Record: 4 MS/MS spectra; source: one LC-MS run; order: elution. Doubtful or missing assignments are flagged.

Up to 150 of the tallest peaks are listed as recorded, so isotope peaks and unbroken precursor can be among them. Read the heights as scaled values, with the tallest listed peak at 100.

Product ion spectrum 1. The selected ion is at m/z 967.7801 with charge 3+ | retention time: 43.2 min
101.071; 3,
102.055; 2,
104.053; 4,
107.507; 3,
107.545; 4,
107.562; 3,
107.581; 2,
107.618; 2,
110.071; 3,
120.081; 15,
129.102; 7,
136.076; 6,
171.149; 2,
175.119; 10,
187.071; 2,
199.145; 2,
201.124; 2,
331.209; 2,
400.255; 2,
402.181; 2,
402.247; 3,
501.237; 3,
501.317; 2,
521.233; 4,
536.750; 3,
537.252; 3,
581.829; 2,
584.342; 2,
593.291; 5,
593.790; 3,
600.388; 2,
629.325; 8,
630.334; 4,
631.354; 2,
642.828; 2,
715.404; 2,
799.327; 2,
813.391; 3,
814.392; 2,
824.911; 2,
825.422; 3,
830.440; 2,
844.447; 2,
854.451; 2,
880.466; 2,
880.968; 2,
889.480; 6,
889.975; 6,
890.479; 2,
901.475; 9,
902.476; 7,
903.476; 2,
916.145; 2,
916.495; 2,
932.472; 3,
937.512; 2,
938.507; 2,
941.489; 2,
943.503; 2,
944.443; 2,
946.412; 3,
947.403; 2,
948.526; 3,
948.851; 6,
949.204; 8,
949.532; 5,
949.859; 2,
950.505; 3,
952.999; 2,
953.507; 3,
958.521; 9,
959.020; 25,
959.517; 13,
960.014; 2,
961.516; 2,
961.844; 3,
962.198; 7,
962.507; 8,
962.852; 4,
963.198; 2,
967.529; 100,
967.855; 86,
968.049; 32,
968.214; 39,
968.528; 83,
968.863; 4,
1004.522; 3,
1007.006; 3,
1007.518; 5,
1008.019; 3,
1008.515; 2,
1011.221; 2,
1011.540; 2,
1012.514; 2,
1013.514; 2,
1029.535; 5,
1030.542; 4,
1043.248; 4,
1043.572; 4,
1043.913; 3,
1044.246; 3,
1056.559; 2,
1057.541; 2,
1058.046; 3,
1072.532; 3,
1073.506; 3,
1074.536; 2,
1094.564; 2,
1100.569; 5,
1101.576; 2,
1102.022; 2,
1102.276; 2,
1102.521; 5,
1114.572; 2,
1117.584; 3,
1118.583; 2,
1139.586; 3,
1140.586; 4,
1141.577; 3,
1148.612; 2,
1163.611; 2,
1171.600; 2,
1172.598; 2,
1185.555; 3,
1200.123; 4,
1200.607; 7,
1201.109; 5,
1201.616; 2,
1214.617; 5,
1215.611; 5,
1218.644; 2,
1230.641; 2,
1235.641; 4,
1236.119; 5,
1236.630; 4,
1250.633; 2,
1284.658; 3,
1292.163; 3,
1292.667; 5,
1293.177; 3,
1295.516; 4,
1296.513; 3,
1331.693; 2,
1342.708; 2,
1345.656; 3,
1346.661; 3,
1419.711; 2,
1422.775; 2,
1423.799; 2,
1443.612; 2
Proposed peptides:
  NPASGENEFYGEFLMNAQGEDVVAGVR selected as M+1, 99%
Chemical formula: C125H186N34O44S
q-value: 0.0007
Source protein: Pyruvate, phosphate dikinase (Amuc_1974, B2UNS1)
Order not fixed by the main ion series: N1-E8, F9-E12, F13-L14, G25-V26
Interpreted peaks:
| m/z | ion |
|---|---|
| 101.07 | immonium Q |
| 102.06 | immonium E |
| 104.05 | immonium M |
| 120.08 | immonium F |
| 136.08 | immonium Y |
| 175.12 | y1 |
| 331.21 | y3 |
| 402.25 | y4 |
| 501.32 | y5 |
| 600.39 | y6 |
| 715.40 | y7 |
| 799.33 | b8 |
| 844.45 | y8 |
| 901.48 | y9 |
| 902.48 | y9 iso1 |
| 903.48 | y9 iso2 |
| 1012.51 | y10-NH3 |
| 1013.51 | y10-NH3 iso1 |
| 1029.54 | y10 |
| 1030.54 | y10 iso1 |
| 1100.57 | y11 |
| 1101.58 | y11 iso1 |
| 1214.62 | y12 |
| 1215.61 | y12 iso1 |
| 1295.52 | b12 |
| 1296.51 | b12 iso1 |
| 1345.66 | y13 |
| 1346.66 | y13 iso1 |

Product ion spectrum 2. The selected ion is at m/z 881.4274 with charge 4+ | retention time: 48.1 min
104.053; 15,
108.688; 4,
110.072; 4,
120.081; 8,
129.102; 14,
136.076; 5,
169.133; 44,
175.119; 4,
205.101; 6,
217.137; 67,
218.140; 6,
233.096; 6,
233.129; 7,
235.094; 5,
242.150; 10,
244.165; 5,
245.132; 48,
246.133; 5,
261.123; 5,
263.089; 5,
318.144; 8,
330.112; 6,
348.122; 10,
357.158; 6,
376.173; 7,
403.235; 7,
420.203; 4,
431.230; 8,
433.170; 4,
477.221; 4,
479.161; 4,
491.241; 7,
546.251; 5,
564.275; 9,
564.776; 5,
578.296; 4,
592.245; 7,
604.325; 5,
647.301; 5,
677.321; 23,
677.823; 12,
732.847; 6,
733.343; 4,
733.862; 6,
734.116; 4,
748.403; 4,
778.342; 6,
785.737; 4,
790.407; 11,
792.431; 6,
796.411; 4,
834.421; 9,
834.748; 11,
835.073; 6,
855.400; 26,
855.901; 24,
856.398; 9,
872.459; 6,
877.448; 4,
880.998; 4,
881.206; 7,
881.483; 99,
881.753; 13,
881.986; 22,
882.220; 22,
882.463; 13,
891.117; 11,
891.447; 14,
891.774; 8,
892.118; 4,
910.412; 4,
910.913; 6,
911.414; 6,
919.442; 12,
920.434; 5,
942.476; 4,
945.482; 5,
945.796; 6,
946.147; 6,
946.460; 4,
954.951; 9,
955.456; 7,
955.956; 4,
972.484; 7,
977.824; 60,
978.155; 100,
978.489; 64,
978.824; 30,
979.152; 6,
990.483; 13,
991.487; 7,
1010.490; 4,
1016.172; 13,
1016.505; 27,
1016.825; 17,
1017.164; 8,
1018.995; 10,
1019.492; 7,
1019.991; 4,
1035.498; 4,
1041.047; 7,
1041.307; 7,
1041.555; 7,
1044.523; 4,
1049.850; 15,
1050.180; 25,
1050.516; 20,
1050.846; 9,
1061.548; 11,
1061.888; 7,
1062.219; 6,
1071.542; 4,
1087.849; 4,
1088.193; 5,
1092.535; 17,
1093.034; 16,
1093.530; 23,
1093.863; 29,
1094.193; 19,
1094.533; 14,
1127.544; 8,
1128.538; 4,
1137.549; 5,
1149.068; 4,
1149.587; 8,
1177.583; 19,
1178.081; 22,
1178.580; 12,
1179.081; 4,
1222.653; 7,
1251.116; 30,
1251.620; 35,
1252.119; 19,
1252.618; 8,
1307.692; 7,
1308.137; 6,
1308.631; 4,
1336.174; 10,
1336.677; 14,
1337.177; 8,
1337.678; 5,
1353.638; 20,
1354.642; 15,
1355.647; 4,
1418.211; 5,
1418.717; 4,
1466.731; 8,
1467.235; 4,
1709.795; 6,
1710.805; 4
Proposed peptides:
  LMMTDPYGIFGIFKAQPMQPEHAEWLAAC[+71.0371]R, 75%
Interpreted peaks:
| m/z | ion |
|---|---|
| 104.05 | immonium M |
| 110.07 | immonium H |
| 120.08 | immonium F |
| 136.08 | immonium Y |
| 175.12 | y1 |
| 205.10 | internal MT-CO |
| 217.14 | a2 |
| 218.14 | a2 iso1 |
| 233.10 | internal MT |
| 233.13 | internal PY-CO |
| 235.09 | internal MM-CO |
| 245.13 | b2 |
| 246.13 | b2 iso1 |
| 261.12 | internal PY |
| 263.09 | internal MM |
| 318.14 | internal PYG |
| 330.11 | internal MTD-H2O |
| 348.12 | internal MTD |
| 357.16 | internal QPM |
| 376.17 | b3 |
| 420.20 | y3 |
| 431.23 | internal PYGI |
| 433.17 | internal DPYG |
| 477.22 | b4 |
| 479.16 | internal MMTD |
| 491.24 | y4 |
| 564.28 | y9²⁺ |
| 564.78 | y9²⁺ iso1 |
| 578.30 | internal PYGIF |
| 592.25 | b5 |
| 604.33 | y5 |
| 677.32 | y11²⁺ |
| 677.82 | y11²⁺ iso1 |
| 732.85 | y12-NH3²⁺ |
| 733.34 | y12-NH3²⁺ iso1 |
| 790.41 | y6 |
| 834.42 | y21³⁺ |
| 834.75 | y21³⁺ iso1 |
| 855.40 | y14²⁺ |
| 855.90 | y14²⁺ iso1 |
| 856.40 | y14²⁺ iso2 |
| 891.12 | y23³⁺ |
| 891.45 | y23³⁺ iso1 |
| 891.77 | y23³⁺ iso2 |
| 910.91 | y15-NH3²⁺ |
| 911.41 | y15-NH3²⁺ iso1 |
| 919.44 | y7 |
| 945.48 | y24³⁺ |
| 954.95 | y16²⁺ |
| 955.46 | y16²⁺ iso1 |
| 955.96 | y16²⁺ iso2 |
| 972.48 | y8-H2O |
| 977.82 | y25³⁺ |
| 978.16 | y25³⁺ iso1 |
| 978.49 | y25³⁺ iso2 |
| 978.82 | y25³⁺ iso3 |
| 990.48 | y8 |
| 991.49 | y8 iso1 |
| 1010.49 | y17-NH3²⁺ |
| 1016.17 | y26³⁺ |
| 1016.51 | y26³⁺ iso1 |
| 1019.00 | y17²⁺ |
| 1019.49 | y17²⁺ iso1 |
| 1019.99 | y17²⁺ iso2 |
| 1049.85 | y27³⁺ |
| 1050.18 | y27³⁺ iso1 |
| 1050.52 | y27³⁺ iso2 |
| 1050.85 | y27³⁺ iso3 |
| 1092.54 | y18²⁺ |
| 1093.03 | y18²⁺ iso1 |
| 1093.53 | y18²⁺ iso2 |
| 1127.54 | y9 |
| 1128.54 | y9 iso1 |
| 1149.07 | y19²⁺ |
| 1177.58 | y20²⁺ |
| 1178.08 | y20²⁺ iso1 |
| 1178.58 | y20²⁺ iso2 |
| 1179.08 | y20²⁺ iso3 |
| 1251.12 | y21²⁺ |
| 1251.62 | y21²⁺ iso1 |
| 1252.12 | y21²⁺ iso2 |
| 1252.62 | y21²⁺ iso3 |
| 1336.17 | y23²⁺ |
| 1336.68 | y23²⁺ iso1 |
| 1337.18 | y23²⁺ iso2 |
| 1337.68 | y23²⁺ iso3 |
| 1353.64 | y11 |
| 1354.64 | y11 iso1 |
| 1355.65 | y11 iso2 |
| 1709.80 | y14 |
| 1710.81 | y14 iso1 |

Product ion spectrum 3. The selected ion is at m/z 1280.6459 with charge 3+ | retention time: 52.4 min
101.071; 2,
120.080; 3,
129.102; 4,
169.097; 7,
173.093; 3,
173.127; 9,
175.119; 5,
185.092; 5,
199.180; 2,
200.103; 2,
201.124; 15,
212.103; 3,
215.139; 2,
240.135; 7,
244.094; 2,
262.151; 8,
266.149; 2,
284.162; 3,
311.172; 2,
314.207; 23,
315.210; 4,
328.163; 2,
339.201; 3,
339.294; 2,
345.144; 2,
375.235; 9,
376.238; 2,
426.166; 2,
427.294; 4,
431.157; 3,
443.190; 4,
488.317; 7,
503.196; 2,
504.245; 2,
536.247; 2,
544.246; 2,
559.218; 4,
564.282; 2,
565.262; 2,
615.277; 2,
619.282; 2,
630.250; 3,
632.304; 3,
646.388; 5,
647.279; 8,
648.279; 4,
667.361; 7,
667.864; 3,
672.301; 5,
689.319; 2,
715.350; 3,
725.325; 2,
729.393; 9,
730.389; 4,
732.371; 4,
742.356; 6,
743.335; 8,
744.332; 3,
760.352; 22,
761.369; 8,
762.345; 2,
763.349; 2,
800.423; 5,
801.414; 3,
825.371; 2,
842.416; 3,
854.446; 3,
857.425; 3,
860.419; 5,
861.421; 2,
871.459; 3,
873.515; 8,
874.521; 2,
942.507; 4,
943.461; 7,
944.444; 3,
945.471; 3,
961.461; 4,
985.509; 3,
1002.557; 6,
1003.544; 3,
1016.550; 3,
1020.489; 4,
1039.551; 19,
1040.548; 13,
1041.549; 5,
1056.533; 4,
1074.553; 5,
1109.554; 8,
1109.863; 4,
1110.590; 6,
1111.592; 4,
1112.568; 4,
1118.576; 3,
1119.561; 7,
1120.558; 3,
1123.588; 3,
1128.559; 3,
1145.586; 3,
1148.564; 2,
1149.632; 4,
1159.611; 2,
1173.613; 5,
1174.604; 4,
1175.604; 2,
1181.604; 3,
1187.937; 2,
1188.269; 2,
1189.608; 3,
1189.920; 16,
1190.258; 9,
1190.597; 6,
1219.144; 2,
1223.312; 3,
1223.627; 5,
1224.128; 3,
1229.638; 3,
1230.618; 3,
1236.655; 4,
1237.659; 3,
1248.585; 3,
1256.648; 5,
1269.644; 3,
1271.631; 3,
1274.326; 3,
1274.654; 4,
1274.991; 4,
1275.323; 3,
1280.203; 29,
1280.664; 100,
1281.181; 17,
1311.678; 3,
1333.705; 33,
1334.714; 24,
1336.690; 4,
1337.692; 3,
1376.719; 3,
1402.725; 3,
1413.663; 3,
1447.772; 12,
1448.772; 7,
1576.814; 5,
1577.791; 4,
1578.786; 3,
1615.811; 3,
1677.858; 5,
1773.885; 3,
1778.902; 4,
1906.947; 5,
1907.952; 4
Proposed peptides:
  AQQDGFLPYVENGTVTLVGATTENPSFELNSALLSR selected as M+1, 80%
  AQQDGFLPYVEN[+0.9840]GTVTLVGATTENPSFELNSALLSR, 20%
Source protein: Replication-associated recombination protein A (Amuc_1668, B2UM42)
Interpreted peaks (first sequence):
| m/z | ion |
|---|---|
| 101.07 | immonium Q |
| 120.08 | immonium F |
| 173.09 | internal AT |
| 173.13 | internal TV-CO |
| 175.12 | y1 |
| 185.09 | internal PS |
| 200.10 | b2 |
| 201.12 | internal TV |
| 212.10 | internal NP |
| 215.14 | internal TL |
| 244.09 | internal QD |
| 262.15 | y2 |
| 314.21 | internal VTL |
| 315.21 | internal VTL iso1 |
| 328.16 | b3 |
| 345.14 | internal TEN |
| 375.24 | y3 |
| 376.24 | y3 iso1 |
| 426.17 | b4-NH3 |
| 443.19 | b4 |
| 488.32 | y4 |
| 504.25 | internal FELN |
| 619.28 | a6 |
| 630.25 | b6-NH3 |
| 646.39 | y6 |
| 647.28 | b6 |
| 648.28 | b6 iso1 |
| 667.36 | y12²⁺ |
| 667.86 | y12²⁺ iso1 |
| 732.37 | a7 |
| 742.36 | b7-H2O |
| 743.34 | b7-NH3 |
| 744.33 | b7-NH3 iso1 |
| 760.35 | b7 |
| 857.43 | b8 |
| 873.52 | y8 |
| 874.52 | y8 iso1 |
| 945.47 | y18-NH3²⁺ |
| 1002.56 | y9 |
| 1020.49 | b9 |
| 1110.59 | y21²⁺ |
| 1119.56 | b10 |
| 1120.56 | b10 iso1 |
| 1149.63 | y10 |
| 1230.62 | y24-NH3²⁺ |
| 1236.66 | y11 |
| 1237.66 | y11 iso1 |
| 1248.59 | b11 |
| 1274.33 | precursor-H2O³⁺ |
| 1274.65 | precursor-H2O³⁺ iso1 |
| 1274.99 | precursor-H2O³⁺ iso2 |
| 1275.32 | precursor-H2O³⁺ iso3 |
| 1333.71 | y12 |
| 1334.71 | y12 iso1 |
| 1447.77 | y13 |
| 1448.77 | y13 iso1 |
| 1576.81 | y14 |
| 1677.86 | y15 |
| 1778.90 | y16 |
| 1906.95 | y18 |
| 1907.95 | y18 iso1 |

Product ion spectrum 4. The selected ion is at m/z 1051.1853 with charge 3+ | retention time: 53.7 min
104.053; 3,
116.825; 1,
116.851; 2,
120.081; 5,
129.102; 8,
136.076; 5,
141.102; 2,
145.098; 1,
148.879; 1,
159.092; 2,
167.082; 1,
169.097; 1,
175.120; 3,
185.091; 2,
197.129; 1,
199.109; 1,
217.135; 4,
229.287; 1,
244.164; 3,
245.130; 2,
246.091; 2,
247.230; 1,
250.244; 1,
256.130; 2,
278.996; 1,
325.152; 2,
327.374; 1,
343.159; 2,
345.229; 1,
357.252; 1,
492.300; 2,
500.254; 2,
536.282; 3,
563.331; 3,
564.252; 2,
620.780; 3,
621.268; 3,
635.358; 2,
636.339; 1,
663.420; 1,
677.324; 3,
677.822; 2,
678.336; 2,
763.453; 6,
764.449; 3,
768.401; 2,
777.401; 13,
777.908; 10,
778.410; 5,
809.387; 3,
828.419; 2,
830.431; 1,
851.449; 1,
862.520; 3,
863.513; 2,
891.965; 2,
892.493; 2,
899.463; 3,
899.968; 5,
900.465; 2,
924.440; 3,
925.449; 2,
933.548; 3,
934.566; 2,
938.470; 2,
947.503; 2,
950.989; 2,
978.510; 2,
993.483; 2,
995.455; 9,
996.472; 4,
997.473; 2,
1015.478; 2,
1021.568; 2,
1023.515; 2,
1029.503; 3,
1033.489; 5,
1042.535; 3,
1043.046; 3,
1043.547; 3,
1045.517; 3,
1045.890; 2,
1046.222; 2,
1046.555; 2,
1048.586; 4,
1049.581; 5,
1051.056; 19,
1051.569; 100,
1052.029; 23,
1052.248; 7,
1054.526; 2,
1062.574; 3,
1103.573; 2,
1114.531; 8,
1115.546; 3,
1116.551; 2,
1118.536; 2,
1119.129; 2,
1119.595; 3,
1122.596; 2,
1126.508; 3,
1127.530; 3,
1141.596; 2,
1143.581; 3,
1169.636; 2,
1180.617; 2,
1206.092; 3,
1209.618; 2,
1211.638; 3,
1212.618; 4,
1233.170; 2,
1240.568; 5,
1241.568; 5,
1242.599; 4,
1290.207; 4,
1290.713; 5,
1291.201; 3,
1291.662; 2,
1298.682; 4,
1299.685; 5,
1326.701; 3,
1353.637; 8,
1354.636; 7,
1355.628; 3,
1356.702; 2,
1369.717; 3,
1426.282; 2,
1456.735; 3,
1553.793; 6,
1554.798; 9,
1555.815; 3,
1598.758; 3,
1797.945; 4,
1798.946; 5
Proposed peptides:
  GLDHLVCADAMNLPFPSASYDAVTVAFGLR selected as M+1, 99%
Chemical formula: C141H216N36O42S2
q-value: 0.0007
Source protein: Demethylmenaquinone methyltransferase (menG, B2ULA5)
Order not fixed by the main ion series: G1-L5, C7-A8, P14-F15, T24-V25, G28-L29
Interpreted peaks:
| m/z | ion |
|---|---|
| 104.05 | immonium M |
| 120.08 | immonium F |
| 136.08 | immonium Y |
| 175.12 | y1 |
| 256.13 | internal PSA |
| 345.23 | y3 |
| 492.30 | y4 |
| 500.25 | internal PFPSA |
| 536.28 | b5 |
| 563.33 | y5 |
| 620.78 | b12²⁺ |
| 635.36 | b6 |
| 677.32 | b13²⁺ |
| 677.82 | b13²⁺ iso1 |
| 763.45 | y7 |
| 768.40 | y15-H2O²⁺ |
| 777.40 | y15²⁺ |
| 777.91 | y15²⁺ iso1 |
| 778.41 | y15²⁺ iso2 |
| 809.39 | b8 |
| 862.52 | y8 |
| 899.46 | y17²⁺ |
| 899.97 | y17²⁺ iso1 |
| 900.47 | y17²⁺ iso2 |
| 924.44 | b9 |
| 925.45 | b9 iso1 |
| 933.55 | y9 |
| 947.50 | y18-NH3²⁺ |
| 995.46 | b10 |
| 1048.59 | y10 |
| 1049.58 | y10 iso1 |
| 1126.51 | b11 |
| 1211.64 | y11 |
| 1240.57 | b12 |
| 1241.57 | b12 iso1 |
| 1298.68 | y12 |
| 1299.69 | y12 iso1 |
| 1353.64 | b13 |
| 1354.64 | b13 iso1 |
| 1369.72 | y13 |
| 1456.74 | y14 |
| 1553.79 | y15 |
| 1554.80 | y15 iso1 |
| 1555.82 | y15 iso2 |
| 1797.95 | y17 |
| 1798.95 | y17 iso1 |

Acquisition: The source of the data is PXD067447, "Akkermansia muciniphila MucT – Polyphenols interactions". Sample origin: Akkermansia muciniphila ATCC BAA-835. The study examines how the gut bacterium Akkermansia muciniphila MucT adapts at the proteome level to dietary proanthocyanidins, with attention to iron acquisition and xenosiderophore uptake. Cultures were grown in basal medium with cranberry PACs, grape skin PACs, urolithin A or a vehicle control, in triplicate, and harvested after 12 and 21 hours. Cell pellets lysed by sonication in Tris buffer, proteins reduced, alkylated and trypsin digested; peptides analysed by nanoLC-MS/MS on an nLC1000 with an Orbitrap Exploris 480. Sample details: strain: MucT (ATCC BAA-835); material: cells; medium: basal medium; treatment: vehicle control; time: 21 h. Protein digestion was performed with trypsin. Fragmentation by HCD; spectra measured on Orbitrap Exploris 480.